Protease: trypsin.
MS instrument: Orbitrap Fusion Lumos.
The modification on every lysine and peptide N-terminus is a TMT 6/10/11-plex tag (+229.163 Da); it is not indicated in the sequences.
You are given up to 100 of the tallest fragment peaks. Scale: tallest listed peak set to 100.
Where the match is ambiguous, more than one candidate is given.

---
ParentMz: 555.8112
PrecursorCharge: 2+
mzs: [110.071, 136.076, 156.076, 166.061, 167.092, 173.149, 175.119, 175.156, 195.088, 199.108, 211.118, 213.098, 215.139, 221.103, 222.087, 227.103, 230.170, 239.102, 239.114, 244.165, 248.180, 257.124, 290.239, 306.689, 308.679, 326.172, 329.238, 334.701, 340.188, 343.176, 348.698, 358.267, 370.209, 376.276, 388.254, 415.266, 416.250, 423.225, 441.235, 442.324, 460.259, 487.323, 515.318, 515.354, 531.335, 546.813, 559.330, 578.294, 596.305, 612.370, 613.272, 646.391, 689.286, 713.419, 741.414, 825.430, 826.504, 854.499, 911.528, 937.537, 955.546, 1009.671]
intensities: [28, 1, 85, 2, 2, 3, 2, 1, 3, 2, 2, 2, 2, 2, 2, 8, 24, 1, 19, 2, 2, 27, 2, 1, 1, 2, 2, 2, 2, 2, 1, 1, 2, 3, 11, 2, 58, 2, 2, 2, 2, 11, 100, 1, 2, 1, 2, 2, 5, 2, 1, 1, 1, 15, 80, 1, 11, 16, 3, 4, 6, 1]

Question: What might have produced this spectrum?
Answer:
- WVPEITH (0.98)

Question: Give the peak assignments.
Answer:
ion	m/z
y1+	156.076
y2+	257.124
y3+	370.209
y5+	596.305
b1+	416.250
b2+	515.318
b3+	612.370
b4+	741.414
b5+	854.499
b6+	955.546
y2-H2O+	239.114
y5-H2O+	578.294
b6-H2O+	937.537
a1+	388.254
a2+	487.323
a4+	713.419
a5+	826.504
internal PE-CO	199.108
internal IT	215.139
internal PE	227.103
internal VPE	326.172
internal PEI	340.188
internal PEIT	441.235
Imm-H	110.071
tag ion	230.170

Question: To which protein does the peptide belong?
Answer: Cell division control protein 42 homolog (CDC42, P60952), residues 97 to 103; number of other genes with the same peptide: 4.